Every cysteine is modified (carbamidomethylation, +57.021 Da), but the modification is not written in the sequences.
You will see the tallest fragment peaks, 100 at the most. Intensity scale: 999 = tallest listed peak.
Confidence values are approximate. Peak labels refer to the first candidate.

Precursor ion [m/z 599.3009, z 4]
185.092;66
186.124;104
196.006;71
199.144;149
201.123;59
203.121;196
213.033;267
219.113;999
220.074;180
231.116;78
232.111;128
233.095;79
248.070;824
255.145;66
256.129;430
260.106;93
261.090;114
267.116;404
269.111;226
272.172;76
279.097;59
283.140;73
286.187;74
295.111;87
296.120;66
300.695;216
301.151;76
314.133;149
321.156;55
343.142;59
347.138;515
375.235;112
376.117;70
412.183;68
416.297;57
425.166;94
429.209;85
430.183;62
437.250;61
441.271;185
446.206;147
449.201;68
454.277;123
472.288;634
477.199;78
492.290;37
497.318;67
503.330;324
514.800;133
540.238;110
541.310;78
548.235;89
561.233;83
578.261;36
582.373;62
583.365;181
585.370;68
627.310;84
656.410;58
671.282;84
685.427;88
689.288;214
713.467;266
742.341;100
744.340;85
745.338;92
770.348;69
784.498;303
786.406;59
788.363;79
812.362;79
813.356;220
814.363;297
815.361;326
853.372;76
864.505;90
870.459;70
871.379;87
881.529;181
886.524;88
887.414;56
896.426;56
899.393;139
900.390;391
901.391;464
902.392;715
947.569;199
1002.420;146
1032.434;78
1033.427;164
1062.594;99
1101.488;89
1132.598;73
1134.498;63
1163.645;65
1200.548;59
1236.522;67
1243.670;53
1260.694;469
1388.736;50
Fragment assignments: [(416.297, "y3"), (503.330, "y4"), (300.695, "y5^2"), (713.467, "y6"), (784.498, "y7"), (947.569, "y8"), (1062.594, "y9"), (1163.645, "y10"), (1260.694, "y11"), (248.070, "b2"), (347.138, "b3"), (446.206, "b4"), (1134.498, "b10"), (286.187, "y2-NH3"), (582.373, "y5-H2O"), (1243.670, "y11-NH3"), (220.074, "a2"), (301.151, "int(DGK)"), (314.133, "int(PTD)"), (376.117, "int(MED)"), (429.209, "int(DGKQ)"), (454.277, "int(PSLR)"), (477.199, "int(PTDY)"), (548.235, "int(PTDYA)")]
Likeliest peptide: SCVVMEDGKQPTDYALPSLRK
Probability correct: 0.99
Chemical formula: C102H168N28O34S2
Monoisotopic mass: 2393.1719 Da
Mass error: +1.1 ppm
Share of listed intensity explained: 29%
Backbone bonds with an ion: 12 of 20
Order not shown by the fragments: S1-C2, M5-Q10, L19-K21

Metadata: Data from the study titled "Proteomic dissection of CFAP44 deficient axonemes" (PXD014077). Sample from Leishmania mexicana MHOM/GT/2001/U1103. The study asks how loss of the axonemal protein CFAP44 changes the protein composition of the Leishmania mexicana flagellar axoneme. Flagellar skeletons were purified from CFAP44 knockout promastigotes and the parental Cas9 T7 line and compared by label-free quantitative proteomics. The sample: strain: MHOM/GT/2001/U1103 Cas9 T7; material: flagellar skeletons (axonemes) of promastigotes; genotype: parental (Cas9 T7); extract: detergent- and salt-insoluble flagellar skeleton fraction. Digestion was done with trypsin. Mass spectrometer: Q Exactive. Fragmentation method: HCD.